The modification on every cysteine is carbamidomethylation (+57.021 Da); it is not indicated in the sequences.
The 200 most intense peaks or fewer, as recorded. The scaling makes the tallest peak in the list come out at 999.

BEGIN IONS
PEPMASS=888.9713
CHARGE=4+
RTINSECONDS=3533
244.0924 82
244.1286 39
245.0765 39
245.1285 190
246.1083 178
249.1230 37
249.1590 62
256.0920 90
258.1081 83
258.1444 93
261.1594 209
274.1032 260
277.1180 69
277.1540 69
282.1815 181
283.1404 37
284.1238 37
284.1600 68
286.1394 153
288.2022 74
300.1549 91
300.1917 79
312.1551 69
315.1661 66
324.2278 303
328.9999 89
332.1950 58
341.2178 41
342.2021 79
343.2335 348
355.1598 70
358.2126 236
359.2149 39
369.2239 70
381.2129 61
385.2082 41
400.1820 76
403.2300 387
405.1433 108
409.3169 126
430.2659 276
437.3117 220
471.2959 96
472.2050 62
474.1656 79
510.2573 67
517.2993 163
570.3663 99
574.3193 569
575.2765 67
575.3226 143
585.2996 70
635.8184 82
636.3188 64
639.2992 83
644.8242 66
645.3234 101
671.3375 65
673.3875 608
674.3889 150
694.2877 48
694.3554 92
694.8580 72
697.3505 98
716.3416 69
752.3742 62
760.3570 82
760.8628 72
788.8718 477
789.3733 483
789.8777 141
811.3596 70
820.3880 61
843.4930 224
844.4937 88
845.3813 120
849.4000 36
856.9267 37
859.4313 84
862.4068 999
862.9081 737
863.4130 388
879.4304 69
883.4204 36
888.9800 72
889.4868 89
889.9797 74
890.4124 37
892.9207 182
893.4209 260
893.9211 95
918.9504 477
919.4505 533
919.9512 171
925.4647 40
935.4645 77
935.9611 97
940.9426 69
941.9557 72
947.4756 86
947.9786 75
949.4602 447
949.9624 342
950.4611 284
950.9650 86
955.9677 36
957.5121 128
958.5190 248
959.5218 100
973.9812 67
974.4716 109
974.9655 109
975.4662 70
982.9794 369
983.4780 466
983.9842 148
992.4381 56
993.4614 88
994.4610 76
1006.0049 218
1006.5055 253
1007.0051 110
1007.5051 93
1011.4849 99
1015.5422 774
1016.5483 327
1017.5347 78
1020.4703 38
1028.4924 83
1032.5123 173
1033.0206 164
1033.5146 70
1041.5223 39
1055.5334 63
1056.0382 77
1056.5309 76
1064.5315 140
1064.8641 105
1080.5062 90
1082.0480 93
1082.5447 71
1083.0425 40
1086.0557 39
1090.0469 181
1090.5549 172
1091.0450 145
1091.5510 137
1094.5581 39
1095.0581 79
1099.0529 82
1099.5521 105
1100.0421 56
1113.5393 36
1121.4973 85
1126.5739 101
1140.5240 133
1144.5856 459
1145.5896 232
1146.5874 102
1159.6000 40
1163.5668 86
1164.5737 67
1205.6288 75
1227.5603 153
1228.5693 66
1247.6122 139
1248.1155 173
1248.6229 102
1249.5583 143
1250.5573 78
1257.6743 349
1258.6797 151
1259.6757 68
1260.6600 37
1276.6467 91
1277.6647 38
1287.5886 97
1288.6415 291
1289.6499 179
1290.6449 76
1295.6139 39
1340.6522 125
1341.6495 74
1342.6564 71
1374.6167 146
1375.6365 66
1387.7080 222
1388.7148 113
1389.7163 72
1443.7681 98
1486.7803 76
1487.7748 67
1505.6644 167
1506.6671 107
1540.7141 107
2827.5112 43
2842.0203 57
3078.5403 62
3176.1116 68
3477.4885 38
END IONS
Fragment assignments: 244.1286 is internal VGS, 258.1444 is a3+, 282.1815 is internal LVS-H2O, 284.1600 is internal SPV, 286.1394 is b3+, 300.1549 is internal LEG, 300.1917 is internal LVS, 342.2021 is internal VLE, 343.2335 is y3+, 358.2126 is internal PFL, 359.2149 is internal PFL isotope, 385.2082 is internal DGIV, 400.1820 is b4+, 430.2659 is y4+, 471.2959 is internal PFLL, 517.2993 is y5+, 570.3663 is internal PFLLV, 574.3193 is y6+, 575.3226 is y6+ isotope, 585.2996 is b6+, 673.3875 is y7+, 674.3889 is y7+ isotope, 716.3416 is b7+, 843.4930 is y9+, 844.4937 is y9+ isotope, 845.3813 is b8+, 892.9207 is b15++, 893.4209 is b15++ isotope, 893.9211 is b15++ 2nd isotope, 940.9426 is b16-NH3++, 949.4602 is b16++, 949.9624 is b16++ isotope, 950.4611 is b16++ 2nd isotope, 950.9650 is b16++ 3rd isotope, 958.5190 is y10+, 959.5218 is y10+ isotope, 1006.0049 is b17++, 1006.5055 is b17++ isotope, 1007.0051 is b17++ 2nd isotope, 1007.5051 is b17++ 3rd isotope, 1015.5422 is y11+, 1016.5483 is y11+ isotope, 1055.5334 is b18++, 1056.0382 is b18++ isotope, 1056.5309 is b18++ 2nd isotope, 1090.0469 is b19-H2O++, 1090.5549 is b19-H2O++ isotope, 1099.0529 is b19++, 1099.5521 is b19++ isotope, 1121.4973 is b10+, 1126.5739 is y12-H2O+, 1144.5856 is y12+, 1145.5896 is y12+ isotope, 1146.5874 is y12+ 2nd isotope, 1249.5583 is b11+, 1250.5573 is b11+ isotope, 1257.6743 is y13+, 1258.6797 is y13+ isotope, 1259.6757 is y13+ 2nd isotope, 1443.7681 is y15+, 1540.7141 is b13+
Proposed sequence: ADVNGKMEFEQKYPFLLVSVLEGDGIVGSSPVK
Est. probability: 90%
Competing matches: none close
Modifications: none; Formula: C161H254N38O50S; Theoretical neutral mass: 3551.8222 Da; Precursor mass error: +9.5 ppm; Bonds covered: 23 of 32; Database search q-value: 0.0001; Precursor neutral mass: 3551.856 Da; Stretches of unproven order: A1-V3, G5-K6, F9-E10, K12-Y13, P14-F15, G25-I26, P31-K33
Likely co-fragmented peptide: IPLIIFSSLVNEEM(ox)R (2+), giving 324.2278 is b3+, 437.3117 is b4+, 993.4614 is y8+, 1227.5603 is y10+, 1340.6522 is y11+

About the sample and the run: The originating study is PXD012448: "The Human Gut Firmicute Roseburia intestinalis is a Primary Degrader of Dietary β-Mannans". Sample species: Roseburia intestinalis L1-82. Sample details: strain: L1-82; genome: PRJNA30005; medium: YCFA with 0.5% glucose; time: mid-exponential phase. Digestion of the proteins employed trypsin. Recorded with HCD fragmentation (instrument: Q Exactive).